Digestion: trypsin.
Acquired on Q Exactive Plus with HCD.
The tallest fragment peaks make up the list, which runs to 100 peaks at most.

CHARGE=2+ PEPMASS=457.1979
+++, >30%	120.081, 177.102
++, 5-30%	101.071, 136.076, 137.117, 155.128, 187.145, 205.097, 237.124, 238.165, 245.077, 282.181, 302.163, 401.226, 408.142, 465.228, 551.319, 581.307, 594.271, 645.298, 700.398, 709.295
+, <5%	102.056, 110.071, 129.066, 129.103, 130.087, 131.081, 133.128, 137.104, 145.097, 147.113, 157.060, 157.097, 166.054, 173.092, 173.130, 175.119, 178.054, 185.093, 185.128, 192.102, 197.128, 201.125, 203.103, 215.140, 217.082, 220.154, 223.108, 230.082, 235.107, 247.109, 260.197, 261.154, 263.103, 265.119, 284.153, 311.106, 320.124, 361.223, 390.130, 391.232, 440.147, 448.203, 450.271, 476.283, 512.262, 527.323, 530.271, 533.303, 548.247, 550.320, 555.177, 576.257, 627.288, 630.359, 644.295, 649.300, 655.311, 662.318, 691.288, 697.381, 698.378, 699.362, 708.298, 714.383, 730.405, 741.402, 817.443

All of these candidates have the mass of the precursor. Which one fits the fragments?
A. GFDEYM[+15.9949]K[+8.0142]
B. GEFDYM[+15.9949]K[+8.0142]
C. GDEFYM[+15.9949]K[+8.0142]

Selected: A, GFDEYM[+15.9949]K[+8.0142].

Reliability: confident, 99%
Ion assignments: 155.128 [y1] | 302.163 [y2] | 465.228 [y3] | 594.271 [y4] | 709.295 [y5] | 205.097 [b2] | 320.124 [b3] | 137.117 [y1-H2O] | 238.165 [y2-CH4SO] | 284.153 [y2-H2O] | 401.226 [y3-CH4SO] | 448.203 [y3-NH3] | 530.271 [y4-CH4SO] | 576.257 [y4-H2O] | 645.298 [y5-CH4SO] | 691.288 [y5-H2O] | 177.102 [a2] | 217.082 [int(DE-CO)] | 235.107 [int(FD-CO)] | 245.077 [int(DE)] | 263.103 [int(FD)] | 311.106 [int(YM[+15.9949])] | 390.130 [int(DEY-H2O)] | 408.142 [int(DEY)] | 440.147 [int(EYM[+15.9949])] | 555.177 [int(DEYM[+15.9949])] | 102.056 [imm E] | 120.081 [imm F] | 136.076 [imm Y]